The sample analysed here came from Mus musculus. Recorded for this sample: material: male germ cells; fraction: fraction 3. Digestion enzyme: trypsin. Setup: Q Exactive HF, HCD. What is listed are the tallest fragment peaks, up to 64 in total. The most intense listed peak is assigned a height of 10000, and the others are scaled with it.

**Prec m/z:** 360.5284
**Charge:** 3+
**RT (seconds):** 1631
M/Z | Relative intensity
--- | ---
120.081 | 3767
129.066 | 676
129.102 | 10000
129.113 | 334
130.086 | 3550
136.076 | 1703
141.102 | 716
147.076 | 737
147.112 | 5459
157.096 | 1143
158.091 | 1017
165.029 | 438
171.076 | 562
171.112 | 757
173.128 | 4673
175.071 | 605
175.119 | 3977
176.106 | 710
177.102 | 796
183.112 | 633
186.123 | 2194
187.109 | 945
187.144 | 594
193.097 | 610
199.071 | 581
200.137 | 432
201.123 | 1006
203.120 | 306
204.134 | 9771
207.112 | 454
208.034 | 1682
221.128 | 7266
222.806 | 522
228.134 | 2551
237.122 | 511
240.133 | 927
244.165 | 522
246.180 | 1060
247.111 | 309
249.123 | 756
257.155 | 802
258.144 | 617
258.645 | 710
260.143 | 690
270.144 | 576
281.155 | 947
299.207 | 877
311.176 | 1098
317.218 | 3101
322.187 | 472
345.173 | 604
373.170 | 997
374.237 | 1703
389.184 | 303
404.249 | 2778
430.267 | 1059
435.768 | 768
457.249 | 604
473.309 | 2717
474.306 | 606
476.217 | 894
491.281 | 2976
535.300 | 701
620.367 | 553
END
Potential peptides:
* MKESLSSIGK (prob. 99%)
PTMs: none | Precursor error: -5.4 ppm | Explained intensity: 45% | Cleavages seen: 8 of 9 | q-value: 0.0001 | Order not fixed by the main ion series: M1-K2
Ions assigned: 147.112 -> y1 | 204.134 -> y2 | 317.218 -> y3 | 404.249 -> y4 | 491.281 -> y5 | 260.143 -> b2 | 389.184 -> b3 | 476.217 -> b4 | 129.102 -> y1-H2O | 130.086 -> y1-NH3 | 186.123 -> y2-H2O | 187.109 -> y2-NH3 | 299.207 -> y3-H2O | 240.133 -> internal-SIG-H2O | 258.144 -> internal-SIG | 345.173 -> internal-KES